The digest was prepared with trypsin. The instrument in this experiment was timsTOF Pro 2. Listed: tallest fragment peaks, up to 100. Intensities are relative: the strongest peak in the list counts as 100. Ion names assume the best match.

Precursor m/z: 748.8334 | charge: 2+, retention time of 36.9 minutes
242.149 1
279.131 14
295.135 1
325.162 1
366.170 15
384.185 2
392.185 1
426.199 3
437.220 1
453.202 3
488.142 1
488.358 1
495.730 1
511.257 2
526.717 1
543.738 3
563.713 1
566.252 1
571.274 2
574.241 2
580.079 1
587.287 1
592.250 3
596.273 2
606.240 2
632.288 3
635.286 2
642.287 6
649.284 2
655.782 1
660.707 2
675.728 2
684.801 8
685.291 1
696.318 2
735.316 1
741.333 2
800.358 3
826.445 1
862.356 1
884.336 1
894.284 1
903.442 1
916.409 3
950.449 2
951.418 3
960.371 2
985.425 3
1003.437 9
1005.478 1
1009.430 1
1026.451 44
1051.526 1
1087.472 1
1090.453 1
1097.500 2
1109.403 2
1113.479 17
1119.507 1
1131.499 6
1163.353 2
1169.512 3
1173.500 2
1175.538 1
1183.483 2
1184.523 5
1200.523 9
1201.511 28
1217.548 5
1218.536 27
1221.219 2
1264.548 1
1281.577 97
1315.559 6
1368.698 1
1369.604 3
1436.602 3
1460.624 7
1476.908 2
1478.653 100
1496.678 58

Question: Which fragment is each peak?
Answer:
y2: 279.131
y3: 366.170
y6: 800.358
y8: 1026.451
y9: 1113.479
y10: 1184.523
y11: 1281.577
y12²⁺: 684.801
b4: 384.185
b10: 1131.499
b10²⁺: 566.252
b11: 1218.536
y8-NH3: 1009.430
y11-NH3: 1264.548
y11-H2O²⁺: 632.288
b3-H2O: 295.135
b5-H2O: 453.202
b9-H2O: 950.449
b9-NH3: 951.418
b11-H2O: 1200.523
b11-NH3: 1201.511
b12-H2O²⁺: 649.284

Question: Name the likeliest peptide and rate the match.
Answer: QSPASPERDYSPY
Estimated probability: 0.99
Runners-up: none close

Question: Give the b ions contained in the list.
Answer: b4, b10 and b11.

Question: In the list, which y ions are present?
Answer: y2, y3, y6, y8, y9, y10, y11 and y12.